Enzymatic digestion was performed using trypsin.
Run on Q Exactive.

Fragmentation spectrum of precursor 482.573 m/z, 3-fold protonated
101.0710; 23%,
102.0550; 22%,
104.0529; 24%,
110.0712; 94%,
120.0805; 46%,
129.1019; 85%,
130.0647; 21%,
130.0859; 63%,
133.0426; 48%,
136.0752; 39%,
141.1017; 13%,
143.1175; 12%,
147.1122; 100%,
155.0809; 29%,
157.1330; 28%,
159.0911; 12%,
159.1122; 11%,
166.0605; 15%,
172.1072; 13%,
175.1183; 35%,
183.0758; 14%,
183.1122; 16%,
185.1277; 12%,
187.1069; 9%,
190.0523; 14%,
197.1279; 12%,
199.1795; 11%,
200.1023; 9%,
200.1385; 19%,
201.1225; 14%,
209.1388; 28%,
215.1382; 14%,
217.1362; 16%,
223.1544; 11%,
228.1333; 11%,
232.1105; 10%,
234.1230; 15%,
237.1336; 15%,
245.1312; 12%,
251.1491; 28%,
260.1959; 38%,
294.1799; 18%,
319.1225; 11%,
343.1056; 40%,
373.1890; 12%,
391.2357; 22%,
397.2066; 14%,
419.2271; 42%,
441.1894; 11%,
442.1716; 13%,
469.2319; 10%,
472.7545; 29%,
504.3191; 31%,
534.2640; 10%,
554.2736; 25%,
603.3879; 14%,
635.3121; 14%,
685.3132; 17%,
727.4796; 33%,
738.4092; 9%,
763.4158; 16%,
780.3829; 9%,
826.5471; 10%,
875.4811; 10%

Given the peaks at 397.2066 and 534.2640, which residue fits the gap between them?
The spacing comes out at 137.0574. That corresponds to histidine (H), residue mass 137.0589.

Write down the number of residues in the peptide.
11 residues in total.

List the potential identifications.
LHC(cam)WTLTHYSK
Match probability: 99%
Runners-up: none

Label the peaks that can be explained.
147.11,y1
397.21,y3
534.26,y4
635.31,y5
251.15,b2
129.10,y1-H2O
130.09,y1-NH3
223.15,a2
110.07,H immonium
133.04,C(cam) immonium
136.08,Y immonium
159.09,W immonium
Probably co-isolated: QAC(cam)VLMIK (2+), giving b2 200.10, y2 260.20, y3 391.24, y4 504.32, y5 603.39, y6 763.42